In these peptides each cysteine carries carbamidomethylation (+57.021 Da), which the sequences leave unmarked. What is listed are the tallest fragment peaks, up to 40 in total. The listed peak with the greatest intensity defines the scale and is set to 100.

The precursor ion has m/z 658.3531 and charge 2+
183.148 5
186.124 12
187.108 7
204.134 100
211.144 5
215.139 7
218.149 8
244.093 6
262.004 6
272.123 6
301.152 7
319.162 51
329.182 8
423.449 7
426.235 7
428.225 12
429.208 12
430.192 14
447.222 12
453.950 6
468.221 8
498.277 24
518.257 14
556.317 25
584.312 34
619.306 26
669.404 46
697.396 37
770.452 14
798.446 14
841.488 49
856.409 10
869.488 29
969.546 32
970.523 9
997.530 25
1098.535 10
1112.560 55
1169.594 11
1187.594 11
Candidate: VGRDGVITAQDGK - secure, 99%
Mods: none | Chemical formula: C54H94N18O20 | Precursor mass error: +1.9 ppm
Peak labels: 186.124 y2-H2O, 187.108 y2-NH3, 204.134 y2, 215.139 internal-IT, 244.093 internal-QD, 272.123 internal-DGV, 301.152 y3-H2O, 319.162 y3, 426.235 b9-H2O++, 428.225 b4, 429.208 y4-H2O, 430.192 y4-NH3, 447.222 y4, 468.221 b5-NH3, 518.257 y5, 556.317 a6, 584.312 b6, 619.306 y6, 669.404 a7, 697.396 b7, 770.452 a8, 798.446 b8, 841.488 a9, 869.488 b9, 969.546 a10, 997.530 b10, 1112.560 b11, 1169.594 b12

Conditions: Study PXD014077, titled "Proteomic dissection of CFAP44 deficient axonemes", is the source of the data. The specimen is from Leishmania mexicana MHOM/GT/2001/U1103. The sample: strain: MHOM/GT/2001/U1103 Cas9 T7; material: flagellar skeletons (axonemes) of promastigotes; genotype: parental (Cas9 T7); extract: detergent- and salt-insoluble flagellar skeleton fraction. The protease here was trypsin. The measurements used Q Exactive as the mass spectrometer and HCD for fragmentation.